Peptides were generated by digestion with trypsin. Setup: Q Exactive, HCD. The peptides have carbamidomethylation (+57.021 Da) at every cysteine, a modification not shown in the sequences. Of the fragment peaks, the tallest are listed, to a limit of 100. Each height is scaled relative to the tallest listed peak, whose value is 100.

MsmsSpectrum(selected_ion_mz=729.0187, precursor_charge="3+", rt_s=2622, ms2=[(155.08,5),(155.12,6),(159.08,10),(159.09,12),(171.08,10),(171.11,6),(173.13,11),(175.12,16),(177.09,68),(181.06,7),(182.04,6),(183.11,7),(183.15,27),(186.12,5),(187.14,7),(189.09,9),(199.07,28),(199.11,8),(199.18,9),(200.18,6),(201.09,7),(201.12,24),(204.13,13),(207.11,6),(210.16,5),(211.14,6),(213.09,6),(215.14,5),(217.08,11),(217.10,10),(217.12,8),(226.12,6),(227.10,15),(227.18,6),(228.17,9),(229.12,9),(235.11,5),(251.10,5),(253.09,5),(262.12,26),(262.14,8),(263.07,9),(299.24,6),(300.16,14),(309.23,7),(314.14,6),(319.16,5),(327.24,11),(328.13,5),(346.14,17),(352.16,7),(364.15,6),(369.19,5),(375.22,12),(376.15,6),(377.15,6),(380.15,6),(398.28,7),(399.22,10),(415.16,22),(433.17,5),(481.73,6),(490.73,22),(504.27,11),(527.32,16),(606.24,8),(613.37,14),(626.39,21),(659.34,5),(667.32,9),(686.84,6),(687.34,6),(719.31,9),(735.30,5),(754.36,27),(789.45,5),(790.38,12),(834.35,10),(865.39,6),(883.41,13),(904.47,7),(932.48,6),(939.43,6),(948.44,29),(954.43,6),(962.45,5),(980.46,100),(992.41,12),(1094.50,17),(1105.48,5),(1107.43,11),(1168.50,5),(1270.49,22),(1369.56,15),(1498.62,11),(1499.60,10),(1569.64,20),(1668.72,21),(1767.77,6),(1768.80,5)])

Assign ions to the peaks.
y2	177.09
b2	228.17
b3	327.24
b4	398.28
b5	527.32
b6	626.39
b7	789.45
b8	904.47
b11++	659.34
b13++	790.38
b16++	948.44
y2-H2O	159.08
b2-H2O	210.16
b2-NH3	211.14
b3-H2O	309.23
b3-H2O++	155.12
b16-H2O++	939.43
a2	200.18
a3	299.24
int(FDN)	377.15
int(VVAE)	399.22

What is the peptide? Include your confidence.
KVVAEVYDQERFDNSDLSA
Match confidence: confident, 99%
Probable second peptide in the scan: ESFNPESYELDK [z=2] - b2 217.08, y2 262.14, b3 364.15, y3 375.22, y4 504.27, y5 667.32, y6 754.36, y7 883.41, y8 980.46, y9 1094.50